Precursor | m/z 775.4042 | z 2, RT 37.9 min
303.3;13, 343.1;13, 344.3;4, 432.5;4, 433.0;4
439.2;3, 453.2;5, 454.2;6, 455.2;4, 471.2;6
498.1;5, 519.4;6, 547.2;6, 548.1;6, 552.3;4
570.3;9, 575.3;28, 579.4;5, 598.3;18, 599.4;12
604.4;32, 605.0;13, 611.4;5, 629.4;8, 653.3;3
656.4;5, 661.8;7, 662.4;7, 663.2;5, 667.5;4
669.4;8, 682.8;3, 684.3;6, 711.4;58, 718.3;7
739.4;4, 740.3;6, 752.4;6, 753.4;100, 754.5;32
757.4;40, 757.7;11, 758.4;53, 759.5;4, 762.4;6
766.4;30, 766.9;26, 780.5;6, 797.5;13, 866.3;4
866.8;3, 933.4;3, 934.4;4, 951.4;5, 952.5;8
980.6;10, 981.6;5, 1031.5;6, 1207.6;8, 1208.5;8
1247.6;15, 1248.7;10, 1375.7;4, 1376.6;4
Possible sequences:
#1 GAVDGGLNIPHSEKR (near certain)
Chemical formula: C65H108N22O22 | Calculated monoisotopic mass: 1548.8009 Da | Mass error: -4.5 ppm | Matched intensity: 51% | Bonds covered: 9 of 14 | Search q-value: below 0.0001 | Protein: Large ribosomal subunit protein uL18 C-terminal eukaryotes domain-containing protein (AB1Y20_023237, A0AB34JFM4) | Protein positions: 164-178 | Taxon: Prymnesium parvum | Neutral mass: 1548.794 Da | Stretches of unproven order: G1-A2, V3-D4, G5-L7, S12-E13
Peak labels: y2 = 303.3 | b4 = 343.1 | b6-H2O = 439.2 | y4 = 519.4 | b7-H2O = 552.3 | b7 = 570.3 | y11++ = 604.4 | y5 = 656.4 | b8-NH3 = 667.5 | b8 = 684.3 | y13++ = 711.4 | y6 = 753.4 | y6 M+1 = 754.5 | prec-H2O++ = 766.4 | b9-NH3 = 780.5 | b9 = 797.5 | y8 = 980.6 | y8 M+1 = 981.6 | b11 = 1031.5 | y11 = 1207.6 | b13 = 1247.6 | b13 M+1 = 1248.7 | b14 = 1375.7

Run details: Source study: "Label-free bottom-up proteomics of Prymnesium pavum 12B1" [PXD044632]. Sample origin: Prymnesium parvum. The digesting enzyme was trypsin. Instrument: Orbitrap Fusion (fragmentation by CID). MS2 resolution: low (0.5 m/z tolerance).